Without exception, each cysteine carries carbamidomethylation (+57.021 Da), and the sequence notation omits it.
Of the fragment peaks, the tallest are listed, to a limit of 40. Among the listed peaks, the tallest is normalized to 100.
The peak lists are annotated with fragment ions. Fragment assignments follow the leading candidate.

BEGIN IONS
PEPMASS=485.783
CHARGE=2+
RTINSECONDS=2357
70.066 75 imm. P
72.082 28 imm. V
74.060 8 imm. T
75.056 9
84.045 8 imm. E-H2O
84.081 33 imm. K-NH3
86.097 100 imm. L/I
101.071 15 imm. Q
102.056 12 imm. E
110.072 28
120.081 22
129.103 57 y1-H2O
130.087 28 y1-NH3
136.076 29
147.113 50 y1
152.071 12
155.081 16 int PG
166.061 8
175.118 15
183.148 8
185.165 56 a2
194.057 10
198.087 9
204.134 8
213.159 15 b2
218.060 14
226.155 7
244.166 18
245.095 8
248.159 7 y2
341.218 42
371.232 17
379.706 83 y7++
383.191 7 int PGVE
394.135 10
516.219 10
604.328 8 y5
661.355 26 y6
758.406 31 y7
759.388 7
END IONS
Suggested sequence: IVPGVEQTK
How sure: 0.99
Theoretical neutral mass: 969.5495 Da
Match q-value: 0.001
Source protein: Dipeptidyl peptidase 3 (dpt-1, G5ECW7)
Taxon: Caenorhabditis elegans

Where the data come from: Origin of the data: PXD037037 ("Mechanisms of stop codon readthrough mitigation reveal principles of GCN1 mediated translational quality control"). The study covers Caenorhabditis elegans and Homo sapiens. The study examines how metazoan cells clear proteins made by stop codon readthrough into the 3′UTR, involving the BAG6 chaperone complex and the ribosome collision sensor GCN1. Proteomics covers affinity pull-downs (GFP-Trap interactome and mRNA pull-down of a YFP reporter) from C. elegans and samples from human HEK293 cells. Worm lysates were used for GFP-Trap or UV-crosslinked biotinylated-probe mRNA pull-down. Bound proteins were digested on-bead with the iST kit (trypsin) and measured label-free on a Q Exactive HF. Digestion protease: trypsin. Fragmentation was carried out by HCD, with Q Exactive HF as the instrument.